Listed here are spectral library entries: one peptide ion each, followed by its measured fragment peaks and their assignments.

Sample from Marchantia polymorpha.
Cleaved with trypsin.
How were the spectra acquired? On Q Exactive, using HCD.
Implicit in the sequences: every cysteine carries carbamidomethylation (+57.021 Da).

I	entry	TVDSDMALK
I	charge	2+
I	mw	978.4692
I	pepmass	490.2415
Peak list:
(101.0715 | 10.7)
(102.0556 | 4.6)
(104.0533 | 2.4) M immonium
(110.0717 | 2.6)
(120.0812 | 7.0)
(128.1074 | 3.9)
(129.0659 | 1.8)
(129.1027 | 21.1) y1-H2O
(130.0501 | 1.9)
(130.0868 | 5.6) y1-NH3
(132.1021 | 2.4)
(136.0761 | 3.3)
(143.1183 | 3.9)
(147.0775 | 2.7)
(147.1134 | 10.5) y1
(148.0611 | 4.3)
(155.1180 | 3.1)
(157.0607 | 1.8)
(157.0975 | 1.9)
(157.1342 | 3.5)
(159.0777 | 2.8)
(159.1133 | 8.6)
(161.0938 | 1.7)
(166.0534 | 3.5)
(171.1139 | 6.6)
(173.0962 | 1.4)
(173.1150 | 1.2)
(173.1289 | 100.0) a2
(175.0724 | 5.0)
(175.1198 | 4.6)
(178.0548 | 2.8)
(178.9133 | 1.5)
(183.1136 | 2.5) b2-H2O
(185.1294 | 6.3)
(185.1658 | 3.8)
(187.1089 | 4.3)
(189.0870 | 1.6)
(197.1291 | 7.2)
(199.1811 | 8.6)
(201.1238 | 29.0) b2
(210.0258 | 1.9)
(213.1609 | 4.2)
(215.1394 | 10.9)
(217.0832 | 1.5)
(219.1333 | 1.5)
(225.1251 | 1.8)
(227.1764 | 3.4)
(229.1191 | 12.8)
(229.1546 | 7.7)
(230.1172 | 2.5)
(231.0969 | 1.8)
(233.1668 | 1.9)
(242.1505 | 3.4)
(243.1352 | 4.2)
(243.1558 | 3.7)
(244.1304 | 3.8)
(260.1970 | 8.6) y2
(261.1452 | 18.7)
(270.1465 | 2.5)
(272.1607 | 8.2)
(279.1378 | 9.3)
(290.1721 | 2.3)
(295.1767 | 3.5)
(296.1983 | 1.6)
(300.0851 | 1.6) internal DSD-H2O
(306.1698 | 2.4)
(310.2125 | 1.9)
(314.2095 | 2.1) y3-NH3
(318.0953 | 4.5) internal DSD
(328.2465 | 1.8)
(331.2355 | 4.8) y3
(341.1862 | 2.0)
(342.2029 | 3.1)
(344.1734 | 1.7)
(381.1990 | 27.9)
(405.1450 | 1.7) internal SDMA
(437.7422 | 25.3)
(449.1355 | 2.0) internal DSDM
(462.2754 | 5.3) y4
(492.1758 | 2.3)
(494.2856 | 6.8)
(520.1659 | 6.7)
(549.2905 | 1.9)
(557.1983 | 1.8)
(576.4407 | 1.7)
(640.7962 | 2.7)
(664.3278 | 4.6) y6
(676.8170 | 1.8)
(677.3220 | 3.3)
(724.7175 | 1.7)
(761.3849 | 5.9)
(766.8752 | 1.6)
(779.3619 | 35.0) y7
(874.4771 | 3.4)
(878.4225 | 2.8) y8
END
Assignment confidence: high

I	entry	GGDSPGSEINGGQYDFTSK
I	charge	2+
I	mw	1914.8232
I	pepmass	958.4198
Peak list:
(104.0713 | 25.4)
(129.1028 | 18.3) y1-H2O
(129.4708 | 10.0)
(136.0756 | 12.5) Y immonium
(141.0897 | 8.3)
(150.0460 | 8.7)
(174.3340 | 9.1)
(176.2902 | 9.1)
(178.0538 | 10.7)
(210.0262 | 18.8)
(229.9956 | 10.0)
(230.0780 | 14.2) b3
(234.1464 | 27.3) y2
(248.1863 | 47.3)
(317.1095 | 30.7) b4
(319.7681 | 10.2)
(335.1953 | 20.8) y3
(353.1466 | 11.5)
(371.1556 | 11.0) internal PGSE
(378.2230 | 10.2)
(445.2694 | 11.4)
(482.2636 | 26.0) y4
(484.2369 | 15.1)
(597.2889 | 16.1) y5
(609.5893 | 11.7)
(652.9825 | 10.4)
(760.3498 | 12.7) y6
(782.3414 | 13.3) b9-H2O
(791.3526 | 20.5) y15-H2O 2+
(791.8594 | 32.8) y15-NH3 2+
(800.3666 | 100.0) y15 2+
(931.4431 | 10.6)
(1002.4461 | 18.1) y9
(1062.3419 | 12.2)
(1116.4814 | 34.7) y10
(1503.6897 | 16.2)
END
Assignment confidence: high

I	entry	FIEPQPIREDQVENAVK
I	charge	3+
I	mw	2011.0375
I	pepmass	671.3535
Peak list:
(101.0712 | 7.7) Q immonium
(102.0552 | 2.8) E immonium
(115.0868 | 4.2)
(120.0810 | 54.0) F immonium
(129.1023 | 9.2) y1-H2O
(130.0866 | 4.2) y1-NH3
(136.0756 | 2.2)
(143.1180 | 1.3) internal AV-CO
(147.1129 | 10.9) y1
(159.0917 | 2.6)
(171.1127 | 1.6) internal AV
(175.1195 | 1.4)
(181.0975 | 1.7)
(185.1655 | 1.2)
(186.0875 | 1.3) internal NA
(198.1235 | 3.3) internal PQ-CO
(199.1804 | 1.4)
(209.0923 | 2.9)
(215.1390 | 2.4) internal IE-CO
(226.1188 | 18.8) internal PQ
(228.1336 | 1.6) internal QV
(229.1544 | 3.0) y2-NH3
(233.1649 | 100.0) a2
(243.1341 | 3.1) internal IE
(244.0927 | 2.5) internal DQ
(246.1812 | 8.6) y2
(261.1597 | 40.2) b2
(272.1710 | 5.2)
(277.1180 | 1.2)
(311.1707 | 1.2)
(315.1312 | 1.3) internal ENA
(317.2168 | 3.4) y3
(329.1811 | 2.8)
(337.1503 | 9.7)
(372.1917 | 1.5) b3-H2O
(385.2089 | 3.1)
(390.2025 | 8.4) b3
(431.2609 | 6.0) y4
(443.2258 | 1.5)
(503.5981 | 1.5)
(514.2713 | 2.7)
(535.9437 | 1.8)
(541.6226 | 6.6) y14 3+
(541.9556 | 7.8) y14 3+ isotope
(560.3001 | 3.5) y5
(576.7841 | 2.5)
(594.3047 | 3.1) y10 2+
(594.8013 | 3.2) y10 2+ isotope
(596.8013 | 2.6)
(611.3100 | 1.4)
(643.3160 | 4.4)
(644.3105 | 1.9)
(650.8442 | 1.3) y11 2+
(653.8270 | 3.2)
(654.3275 | 4.2)
(659.3630 | 2.1)
(675.3154 | 1.3)
(680.8278 | 1.6)
(689.3416 | 7.0)
(690.8615 | 4.1) y12-NH3 2+
(699.3731 | 30.5) y12 2+
(709.3600 | 2.1)
(716.3627 | 2.1)
(739.3788 | 3.2)
(742.3829 | 3.6)
(744.8507 | 2.5)
(745.3467 | 2.7)
(753.8601 | 1.9)
(754.3676 | 2.1)
(754.8796 | 2.7)
(763.4008 | 3.5) y13 2+
(787.4196 | 2.8)
(802.9185 | 1.2) y14-H2O 2+
(803.4105 | 4.6) y14-NH3 2+
(811.9291 | 74.1) y14 2+
(831.3856 | 2.2)
(832.4050 | 1.3)
(836.4263 | 3.4)
(837.4099 | 1.2)
(843.4322 | 6.1)
(850.3954 | 1.8)
(859.4296 | 1.7)
(867.4467 | 12.2) y15-H2O 2+
(868.9333 | 1.9)
(876.4501 | 28.3) y15 2+
(932.9932 | 4.1) y16 2+
(933.4797 | 2.8) b16 2+
(947.4436 | 1.2)
(964.4738 | 1.2)
(965.4600 | 1.8)
(1063.5483 | 1.3)
(1071.5309 | 1.4)
(1075.5090 | 1.5)
(1152.5469 | 2.0)
(1153.5695 | 1.3)
(1192.5680 | 2.5)
(1193.5959 | 1.6)
(1251.6145 | 1.3)
(1378.6672 | 1.4)
(1397.7063 | 2.2)
END
Assignment confidence: high

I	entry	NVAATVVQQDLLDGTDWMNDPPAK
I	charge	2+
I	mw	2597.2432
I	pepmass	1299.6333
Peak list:
(110.6265 | 2.0)
(126.0550 | 2.3)
(129.1026 | 5.6) y1-H2O
(130.0874 | 2.0) y1-NH3
(147.1130 | 2.6) y1
(169.0979 | 2.6) internal PA
(171.1136 | 2.5) internal VA
(173.0930 | 2.5) internal AT
(186.1235 | 9.7) a2
(187.1080 | 2.7)
(201.1242 | 4.5) y2-NH3
(210.0259 | 3.3)
(211.1455 | 2.3)
(214.1192 | 21.8) b2
(226.1196 | 5.1) internal AAT-H2O
(228.1346 | 3.8) internal VQ
(229.1194 | 3.1) internal DL
(231.0989 | 5.3)
(234.0287 | 2.1)
(242.1518 | 3.8) internal VAA
(244.1301 | 2.9) internal AAT
(254.1514 | 4.5) internal ATV-H2O
(257.1258 | 2.6) internal QQ
(266.1503 | 3.0) internal PPA
(268.1303 | 2.2) b3-NH3
(270.1466 | 2.6)
(272.1617 | 3.8) internal ATV
(277.1548 | 2.0)
(284.1606 | 12.2)
(285.1566 | 18.0) b3
(297.1564 | 3.2)
(297.1918 | 2.6) y3-H2O
(313.1893 | 3.1)
(315.2032 | 10.7) y3
(325.1875 | 9.2)
(339.1679 | 4.1) b4-NH3
(339.2061 | 2.1)
(343.1980 | 4.8) internal VAAT
(356.1926 | 11.7) b4
(357.1784 | 3.5) internal QDL
(368.1940 | 4.0)
(372.1534 | 2.9) internal QQD
(394.2479 | 4.7) y4-H2O
(396.2280 | 3.1)
(412.2573 | 100.0) y4
(422.2029 | 5.0)
(424.2587 | 3.4)
(439.2305 | 23.1) b5-H2O
(440.2202 | 3.6) b5-NH3
(441.2369 | 3.7)
(442.2695 | 4.0)
(457.2415 | 12.9) b5
(467.2626 | 8.1)
(470.2615 | 2.9) internal QDLL
(493.2809 | 3.5)
(510.3053 | 3.1)
(511.2943 | 2.5)
(521.2723 | 9.3)
(527.2800 | 4.1) y5
(538.2999 | 33.9) b6-H2O
(540.0673 | 2.0)
(552.3126 | 2.2)
(556.3109 | 16.1) b6
(559.8333 | 3.3)
(583.3559 | 2.2)
(598.3083 | 2.1)
(620.3357 | 2.2)
(637.3669 | 7.1) b7-H2O
(638.3548 | 6.4) b7-NH3
(641.3260 | 6.2) y6
(655.3755 | 8.6) b7
(697.3096 | 3.0)
(746.4047 | 6.3)
(766.3998 | 2.9) b8-NH3
(772.3620 | 6.0) y7
(785.6670 | 2.7)
(827.3824 | 3.1)
(855.4316 | 3.3)
(859.4850 | 3.1)
(907.3474 | 2.4)
(928.4877 | 2.5)
(958.4383 | 7.3) y8
(1026.5300 | 3.6) b10
(1073.4667 | 5.4) y9
(1122.5452 | 2.9)
(1140.5870 | 3.8)
(1231.5214 | 8.8) y11
(1232.5406 | 3.7)
(1346.5769 | 9.6) y12
(1347.5713 | 9.7) y12 isotope
(1459.6403 | 3.7) y13
(1688.7457 | 3.5)
END
Assignment confidence: high

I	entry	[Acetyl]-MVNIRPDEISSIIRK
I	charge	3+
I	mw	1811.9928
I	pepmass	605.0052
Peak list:
(101.0712 | 4.4)
(102.0552 | 7.1) E immonium
(104.0531 | 28.6) M immonium
(120.0807 | 13.5)
(129.1023 | 8.5) y1-H2O
(130.0863 | 3.3) y1-NH3
(133.0860 | 5.1)
(136.0759 | 8.3)
(146.0633 | 51.7) a1
(147.1127 | 4.0) y1
(148.0597 | 3.0)
(155.0817 | 3.3)
(158.0921 | 4.6)
(169.0980 | 3.2)
(173.1286 | 8.3) internal IS-CO
(174.0583 | 27.3) b1
(175.1196 | 6.6)
(186.0879 | 4.3)
(199.1801 | 17.6) internal II-CO
(200.1398 | 2.9) y3-NH3 2+
(201.1241 | 5.3) internal IS
(214.1181 | 21.9) internal VN
(215.1405 | 3.2)
(219.1342 | 4.3)
(227.1753 | 4.6) internal II
(228.1345 | 3.0) internal NI
(229.1197 | 3.4)
(242.1541 | 4.3)
(245.1314 | 2.9) a2
(265.1933 | 3.4) y4 2+
(273.1263 | 20.3) b2
(288.2026 | 3.3)
(303.2144 | 3.8) y2
(308.7107 | 9.0) y5 2+
(342.1284 | 5.1) internal PDE
(352.2259 | 23.3) y6 2+
(369.1792 | 3.4)
(384.2350 | 4.3) internal NIR
(387.1703 | 5.3) b3
(393.2229 | 5.2)
(399.2174 | 2.8)
(408.7655 | 4.0) y7 2+
(412.7162 | 7.8)
(416.2985 | 17.5) y3
(469.2607 | 3.0)
(483.3013 | 3.5) internal VNIR
(488.3235 | 4.3)
(498.2278 | 4.4) internal RPDE
(500.2537 | 3.5) b4
(529.3828 | 13.2) y4
(541.6471 | 3.5)
(547.3243 | 15.6) y14 3+
(575.3490 | 8.3)
(579.3284 | 3.6) y10 2+
(593.3365 | 5.6)
(596.3073 | 3.8)
(599.6646 | 3.7)
(616.4134 | 28.2) y5
(648.8639 | 3.4) y11-NH3 2+
(650.3732 | 3.2)
(656.3561 | 5.2) b5
(657.3781 | 25.1) y11 2+
(674.9044 | 8.2)
(675.4119 | 10.0)
(695.3779 | 4.4)
(703.3353 | 3.4)
(703.4466 | 55.8) y6
(705.4405 | 3.9)
(706.8969 | 14.5)
(713.9240 | 25.4) y12 2+
(721.4319 | 3.6)
(725.3568 | 6.0)
(747.9177 | 2.7)
(753.9234 | 3.7)
(756.4299 | 10.4)
(761.4162 | 4.5)
(761.9288 | 7.7)
(762.4296 | 11.0) y13-NH3 2+
(770.9443 | 100.0) y13 2+
(776.4290 | 19.0)
(811.4680 | 5.2) y14-H2O 2+
(811.9709 | 11.8) y14-NH3 2+
(820.4776 | 66.6) y14 2+
(824.4263 | 16.0)
(825.8249 | 3.8)
(825.9681 | 3.0)
(826.1355 | 3.1)
(826.4675 | 6.5)
(837.5250 | 2.8)
(868.4386 | 3.3) b7
(927.5583 | 3.0) y8-H2O
(937.5033 | 3.6)
(945.5613 | 5.3)
(946.5770 | 3.8)
(969.4808 | 3.7) a8
(997.4763 | 36.0) b8
(1110.5598 | 5.3) b9
(1111.5448 | 3.4)
(1157.6587 | 2.9) y10
(1158.6455 | 3.5)
END
Assignment confidence: high

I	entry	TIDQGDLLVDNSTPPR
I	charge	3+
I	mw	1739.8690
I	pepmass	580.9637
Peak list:
(101.0712 | 11.5) Q immonium
(102.0551 | 5.3)
(120.0812 | 11.5)
(129.1028 | 10.3)
(133.0613 | 10.4)
(136.0759 | 8.2)
(143.1181 | 5.5)
(147.1131 | 4.9)
(157.1338 | 4.0)
(169.1330 | 2.8)
(171.1132 | 5.4)
(173.1288 | 6.6)
(175.1190 | 21.8) y1
(178.0536 | 2.9)
(185.0554 | 3.3)
(185.1155 | 10.8) y3 2+
(185.1651 | 8.2) internal LV-CO
(187.1081 | 9.4) internal VD-CO
(187.1443 | 100.0) a2
(189.0873 | 2.9) internal ST
(197.1284 | 4.3) b2-H2O
(199.1805 | 10.7) internal LL-CO
(201.1236 | 18.2) internal ID-CO
(202.0834 | 4.5) internal NS
(212.0663 | 3.3)
(213.1596 | 4.3) internal LV
(215.1039 | 15.4) internal VD
(215.1390 | 26.2) b2
(227.1757 | 13.2) internal LL
(229.1191 | 5.7) internal ID
(229.1800 | 5.3)
(230.0777 | 10.1) internal DN
(233.1644 | 3.2)
(243.1360 | 3.0)
(244.0932 | 15.1) internal DQ
(244.1292 | 3.0)
(248.1383 | 3.8)
(272.1710 | 12.2) y2
(278.1538 | 6.2)
(286.1411 | 6.6) internal GDL
(299.0986 | 3.0)
(301.1152 | 6.8) internal DQG
(304.1649 | 5.0)
(312.1560 | 3.2) b3-H2O
(314.2071 | 14.5)
(315.2099 | 14.5)
(316.2130 | 20.4)
(328.1862 | 2.9) internal LVD
(330.1670 | 5.1) b3
(351.2163 | 4.1) y3-H2O
(352.1954 | 12.1) y3-NH3
(369.1779 | 6.9)
(369.2244 | 68.6) y3
(397.1753 | 2.8)
(399.1122 | 3.8)
(399.2235 | 4.7) internal GDLL
(416.1387 | 14.4) internal DQGD
(426.2463 | 5.0)
(470.2719 | 30.4) y4
(478.7599 | 2.9)
(482.2593 | 6.9)
(501.2292 | 3.8)
(510.2582 | 5.4)
(521.2858 | 6.9)
(529.2245 | 6.8)
(538.3052 | 8.9)
(539.2960 | 3.3) y5-H2O
(557.3067 | 28.2) y5
(595.2392 | 3.0)
(612.2649 | 9.9) b6-H2O
(613.2588 | 4.7)
(624.2972 | 3.6)
(625.2864 | 3.6)
(630.2721 | 10.2) b6
(642.3072 | 5.2)
(654.3230 | 9.2) y6-NH3
(655.3173 | 4.3)
(671.3486 | 30.1) y6
(707.3335 | 3.6)
(708.3251 | 4.4)
(715.3575 | 3.6) a7
(725.3466 | 19.0) b7-H2O
(743.3601 | 14.9) b7
(750.3408 | 3.0)
(751.3591 | 3.0)
(768.3603 | 5.5) y7-H2O
(769.3507 | 17.1) y7-NH3
(786.3736 | 48.3) y7
(797.3463 | 3.2)
(836.4204 | 3.8)
(838.4261 | 9.3) b8-H2O
(850.4219 | 3.4)
(856.4316 | 9.7) b8
(857.4468 | 3.9)
(868.4183 | 13.3) y8-NH3
(869.4108 | 5.1)
(885.4350 | 20.4) y8
(981.4990 | 4.4) y9-NH3
(998.5330 | 3.3) y9
(1504.7806 | 3.1)
END
Assignment confidence: high